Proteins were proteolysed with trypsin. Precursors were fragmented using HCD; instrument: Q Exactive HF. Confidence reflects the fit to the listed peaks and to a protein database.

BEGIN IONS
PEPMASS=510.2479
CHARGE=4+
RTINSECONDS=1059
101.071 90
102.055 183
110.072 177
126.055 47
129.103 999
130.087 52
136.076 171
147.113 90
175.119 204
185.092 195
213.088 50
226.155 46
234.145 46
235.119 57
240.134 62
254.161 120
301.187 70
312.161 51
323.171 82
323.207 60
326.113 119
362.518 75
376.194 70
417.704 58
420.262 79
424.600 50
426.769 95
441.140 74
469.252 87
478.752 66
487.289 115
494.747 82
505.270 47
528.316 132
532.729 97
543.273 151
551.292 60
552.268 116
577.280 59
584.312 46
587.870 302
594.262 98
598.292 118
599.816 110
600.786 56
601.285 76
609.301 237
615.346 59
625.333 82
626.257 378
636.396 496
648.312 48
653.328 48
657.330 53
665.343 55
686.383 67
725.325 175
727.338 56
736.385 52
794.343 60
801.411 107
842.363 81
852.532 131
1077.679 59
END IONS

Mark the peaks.
175.119: y_1, 326.113: y_2, 441.140: y_3, 626.257: y_5, 725.325: y_6, 601.285: y_10^2+, 609.301: y_15^3+, 213.088: b_2, 312.161: b_8^3+, 600.786: b_10^2+, 657.330: b_11^2+, 185.092: a_2, 625.333: internal PHRPH, 102.055: imm. E, 110.072: imm. H

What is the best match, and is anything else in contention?
DPPHRPHPHELVGKDC[Trioxidation]R
Posterior probability: 0.90
Alternatives: none in contention

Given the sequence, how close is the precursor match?
From the calculated m/z, 510.2472, an error of +1.3 ppm follows.